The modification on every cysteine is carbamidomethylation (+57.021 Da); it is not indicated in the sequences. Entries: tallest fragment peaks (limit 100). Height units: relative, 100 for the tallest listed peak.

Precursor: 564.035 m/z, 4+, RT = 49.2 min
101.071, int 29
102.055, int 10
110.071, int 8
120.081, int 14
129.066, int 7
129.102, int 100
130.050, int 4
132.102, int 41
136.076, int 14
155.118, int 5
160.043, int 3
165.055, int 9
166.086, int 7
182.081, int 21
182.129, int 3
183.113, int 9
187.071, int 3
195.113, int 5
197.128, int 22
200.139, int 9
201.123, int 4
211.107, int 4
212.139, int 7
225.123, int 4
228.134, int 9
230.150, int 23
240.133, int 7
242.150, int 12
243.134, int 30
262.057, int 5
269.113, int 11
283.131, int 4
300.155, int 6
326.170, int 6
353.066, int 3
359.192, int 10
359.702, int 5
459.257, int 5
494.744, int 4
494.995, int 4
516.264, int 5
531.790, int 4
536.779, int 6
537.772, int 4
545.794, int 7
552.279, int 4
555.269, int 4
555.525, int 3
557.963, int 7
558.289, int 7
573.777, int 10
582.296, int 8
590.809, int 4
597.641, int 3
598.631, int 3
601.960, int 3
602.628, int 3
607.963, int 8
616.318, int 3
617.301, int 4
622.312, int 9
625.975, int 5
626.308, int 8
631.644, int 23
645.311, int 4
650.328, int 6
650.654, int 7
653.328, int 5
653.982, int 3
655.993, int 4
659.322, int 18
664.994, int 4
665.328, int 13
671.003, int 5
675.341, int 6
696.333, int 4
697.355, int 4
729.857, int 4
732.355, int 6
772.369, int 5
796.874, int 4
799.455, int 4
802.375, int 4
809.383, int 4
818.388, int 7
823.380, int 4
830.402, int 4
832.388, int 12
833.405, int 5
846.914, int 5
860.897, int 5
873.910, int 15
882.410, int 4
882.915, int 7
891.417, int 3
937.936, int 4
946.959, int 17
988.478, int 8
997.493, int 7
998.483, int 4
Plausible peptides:
- TKEVQKAMDDKRFDEATQL (prob. 99%)
Formula: C95H157N27O34S; Calculated mass: 2252.1107 Da; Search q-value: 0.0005; Species: Homo sapiens; Cleavage: one end was not made by the enzyme; Residues whose order the peaks leave open: T1-K2, V4-D9, K11-R12, F13-D14
Assignments:
mz,ion
101.071,immonium Q
102.055,immonium E
120.081,immonium F
132.102,y1+
212.139,b2-H2O+
230.150,b2+
242.150,y2-H2O+
243.134,y2-NH3+
359.192,b3+
516.264,b9++
573.777,b10++
607.963,b15+++
631.644,b16+++
665.328,b17+++
675.341,y17+++
823.380,y7+
846.914,b14++
946.959,b16++
988.478,b17-H2O++
997.493,b17++

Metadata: Derived from Homo sapiens. Sarkosyl-insoluble filaments, HFIP disassembly, urea, reduction/alkylation, chymotrypsin digestion, STAGE-tip fractionation (5-60% MeCN), nanoLC C18, Q Exactive Plus, DDA top15. Recorded for this sample: material: prefrontal cortex, sarkosyl-insoluble filament extract; clinical group: FTLD-TDP type C; extract: sarkosyl-insoluble, chymotrypsin digest; fraction: 2. The proteins underwent chymotrypsin digestion. Fragmentation: HCD; instrument: Q Exactive Plus.